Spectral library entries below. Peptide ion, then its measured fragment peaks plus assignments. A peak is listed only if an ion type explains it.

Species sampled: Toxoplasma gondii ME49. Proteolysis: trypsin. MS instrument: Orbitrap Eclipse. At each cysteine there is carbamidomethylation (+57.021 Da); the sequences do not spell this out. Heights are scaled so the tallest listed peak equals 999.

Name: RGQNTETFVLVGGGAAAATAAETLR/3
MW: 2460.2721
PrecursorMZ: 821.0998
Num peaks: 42
120.0805 130 immonium F
175.1187 116 y1
243.1093 52 int(QN)
385.1830 90 b7-H2O²⁺
389.2517 93 y3
458.7169 180 b8-H2O²⁺
467.7239 101 b8²⁺
517.2582 519 b9²⁺
518.2933 76 y4
573.8006 411 b10²⁺
589.3314 244 y5
623.3353 206 b11²⁺
651.8458 109 b12²⁺
660.3690 245 y6
686.3185 66 b6
708.8657 129 b14²⁺
744.3855 61 b15²⁺
761.4182 429 y7
769.3611 103 b7-H2O
787.3768 150 b7
814.4434 54 y8-H2O
815.4258 63 b17²⁺
832.4542 559 y8
885.4836 73 y9-H2O
903.4918 615 y9
906.4418 44 a8
934.4403 550 b8
974.5281 583 y10
1005.5150 120 a9
1033.5081 999 b9
1045.5693 181 y11
1102.5836 180 y12
1118.5935 124 a10
1146.5930 801 b10
1159.6104 343 y13
1216.6306 756 y14
1245.6609 270 b11
1302.6783 91 b12
1315.7006 140 y15
1316.7073 145 y15 isotope
1359.7023 64 b13
1416.7313 60 b14
Certainty: 0.99

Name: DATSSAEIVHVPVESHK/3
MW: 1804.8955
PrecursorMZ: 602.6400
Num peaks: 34
110.0706 297 immonium H
129.1016 103 y1-H2O
147.1125 76 y1
159.0758 497 a2
161.0918 78 int(TS-CO)
187.0711 359 b2
189.0869 56 int(TS)
237.1347 58 int(VH)
242.1138 116 y4-NH3²⁺
270.1093 85 b3-H2O
284.1724 100 y2
288.1201 170 b3
357.1420 90 b4-H2O
371.2039 94 y3
375.1505 99 b4
466.7509 54 y8²⁺
497.2353 135 b10-H2O²⁺
572.8254 63 y10²⁺
596.6372 107 p-H2O³⁺
628.3449 53 y11-H2O²⁺
637.3445 153 y11²⁺
672.8653 166 y12²⁺
678.3557 121 y6-H2O
696.3690 999 y6
716.3843 432 y13²⁺
750.8958 71 y14-H2O²⁺
757.3477 57 b8-H2O
759.9018 423 y14²⁺
795.4377 263 y7
810.4254 430 y15²⁺
856.4113 68 b9-H2O
932.4966 351 y8
1031.5679 253 y9
1144.6515 74 y10
Certainty: 0.99